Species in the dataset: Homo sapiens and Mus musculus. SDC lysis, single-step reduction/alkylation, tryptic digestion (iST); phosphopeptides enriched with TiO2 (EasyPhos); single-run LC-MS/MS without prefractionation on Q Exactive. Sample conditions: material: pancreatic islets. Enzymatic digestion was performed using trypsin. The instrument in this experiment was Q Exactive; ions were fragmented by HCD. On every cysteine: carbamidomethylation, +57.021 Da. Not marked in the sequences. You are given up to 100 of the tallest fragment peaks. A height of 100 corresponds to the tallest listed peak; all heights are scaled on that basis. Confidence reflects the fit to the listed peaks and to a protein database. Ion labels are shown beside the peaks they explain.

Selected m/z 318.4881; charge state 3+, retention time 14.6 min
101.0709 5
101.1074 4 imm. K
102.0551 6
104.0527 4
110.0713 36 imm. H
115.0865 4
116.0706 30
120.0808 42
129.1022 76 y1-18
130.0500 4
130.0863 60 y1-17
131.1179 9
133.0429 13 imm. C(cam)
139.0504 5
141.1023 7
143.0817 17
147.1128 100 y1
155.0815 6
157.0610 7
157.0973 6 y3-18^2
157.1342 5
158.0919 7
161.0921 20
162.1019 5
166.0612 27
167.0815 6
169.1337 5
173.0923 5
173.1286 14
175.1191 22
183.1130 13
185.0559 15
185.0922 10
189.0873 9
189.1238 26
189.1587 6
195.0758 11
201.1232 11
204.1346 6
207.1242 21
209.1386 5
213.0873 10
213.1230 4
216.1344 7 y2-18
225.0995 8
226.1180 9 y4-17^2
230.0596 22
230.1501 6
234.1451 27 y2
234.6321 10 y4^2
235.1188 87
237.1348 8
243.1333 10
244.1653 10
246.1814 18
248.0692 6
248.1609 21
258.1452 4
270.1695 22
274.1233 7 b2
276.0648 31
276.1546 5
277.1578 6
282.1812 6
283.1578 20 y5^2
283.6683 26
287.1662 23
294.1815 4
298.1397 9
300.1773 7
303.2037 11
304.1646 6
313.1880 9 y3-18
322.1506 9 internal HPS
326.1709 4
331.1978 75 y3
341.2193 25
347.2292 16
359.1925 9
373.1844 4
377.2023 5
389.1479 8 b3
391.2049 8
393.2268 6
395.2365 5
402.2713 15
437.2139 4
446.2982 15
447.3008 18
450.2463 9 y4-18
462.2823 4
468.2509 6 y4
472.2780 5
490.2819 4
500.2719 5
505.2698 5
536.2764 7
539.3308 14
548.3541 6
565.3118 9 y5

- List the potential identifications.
  LCDPHPSK (confidence 99%)